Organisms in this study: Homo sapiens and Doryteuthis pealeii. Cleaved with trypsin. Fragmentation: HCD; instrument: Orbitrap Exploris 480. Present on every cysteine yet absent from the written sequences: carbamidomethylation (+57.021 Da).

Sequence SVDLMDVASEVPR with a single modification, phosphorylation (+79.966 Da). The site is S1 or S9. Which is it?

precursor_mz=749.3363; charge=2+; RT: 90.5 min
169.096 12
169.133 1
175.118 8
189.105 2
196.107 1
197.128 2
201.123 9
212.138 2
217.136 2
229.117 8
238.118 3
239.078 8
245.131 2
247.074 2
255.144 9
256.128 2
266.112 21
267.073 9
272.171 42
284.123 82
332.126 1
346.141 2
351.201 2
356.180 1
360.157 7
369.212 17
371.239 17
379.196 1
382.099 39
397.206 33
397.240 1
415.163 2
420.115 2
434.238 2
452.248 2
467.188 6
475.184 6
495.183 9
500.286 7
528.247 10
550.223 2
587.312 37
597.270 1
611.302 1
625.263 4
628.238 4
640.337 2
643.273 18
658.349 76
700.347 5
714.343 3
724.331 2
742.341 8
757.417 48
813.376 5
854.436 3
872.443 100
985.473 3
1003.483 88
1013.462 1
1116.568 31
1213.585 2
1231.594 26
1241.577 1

There is a fit between y6 at 658.349, y8 at 872.443 and y9 at 1003.483 and S1, and none between y6 at 658.349, y8 at 872.443 and y9 at 1003.483 and S9. Position of the modification: S1. Written out: S[Phospho]VDLMDVASEVPR.

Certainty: 99%
Identified fragments: 872.443 [y8], 1003.483 [y9], 284.123 [b3-H3PO4], 658.349 [y6], 757.417 [y7], 272.171 [y2], 382.099 [b3], 587.312 [y5], 397.206 [b4-H3PO4], 1116.568 [y10], 1231.594 [y11], 643.273 [b6-H3PO4], 371.239 [y3], 169.096 [b2-H3PO4], 528.247 [b5-H3PO4], 255.144 [y2-NH3], 267.073 [b2], 495.183 [b4], 201.123 [internal DL-CO], 742.341 [b7-H3PO4], 229.117 [internal DL], 175.118 [y1], 239.078 [a2], 360.157 [internal DLM], 500.286 [y4], 467.188 [a4], 475.184 [internal DLMD], 813.376 [b8-H3PO4], 700.347 [parent-H3PO4^2], 854.436 [y8-H2O], 985.473 [y9-H2O], 217.136 [internal LM-CO], 1213.585 [y11-H2O], 247.074 [internal MD], 245.131 [internal LM], 640.337 [y6-H2O], 197.128 [internal VP], 346.141 [internal MDV], 169.133 [internal VP-CO]